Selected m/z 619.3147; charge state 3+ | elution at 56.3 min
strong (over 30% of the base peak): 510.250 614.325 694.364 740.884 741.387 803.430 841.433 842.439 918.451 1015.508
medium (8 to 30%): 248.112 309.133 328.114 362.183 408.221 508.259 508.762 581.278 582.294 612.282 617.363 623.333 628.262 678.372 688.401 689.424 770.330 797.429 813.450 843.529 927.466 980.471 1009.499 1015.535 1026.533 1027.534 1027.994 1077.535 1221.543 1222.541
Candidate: PGHAFLAFPDDASAAAAVK, good
Modifications: none; Formula: C85H126N22O25; Intensity explained: 43%; Cleavages seen: 8 of 18; Observed mass: 1854.922 Da
Explained peaks:
m/z 617.363: y7
m/z 688.401: y8
m/z 803.430: y9
m/z 918.451: y10
m/z 1015.508: y11
m/z 508.259: y11++
m/z 510.250: b5
m/z 623.333: b6
m/z 694.364: b7
m/z 841.433: b8
m/z 842.439: y17-H2O++
m/z 328.114: int(PDD)

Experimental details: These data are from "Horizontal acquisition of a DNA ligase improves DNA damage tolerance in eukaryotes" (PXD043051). Species sampled: Adineta vaga. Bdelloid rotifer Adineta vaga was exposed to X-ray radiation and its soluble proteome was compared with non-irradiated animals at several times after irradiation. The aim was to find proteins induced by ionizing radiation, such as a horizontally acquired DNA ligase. Sample conditions: material: whole animal soluble protein extract. Protein cleavage by trypsin. The instrument was timsTOF Pro.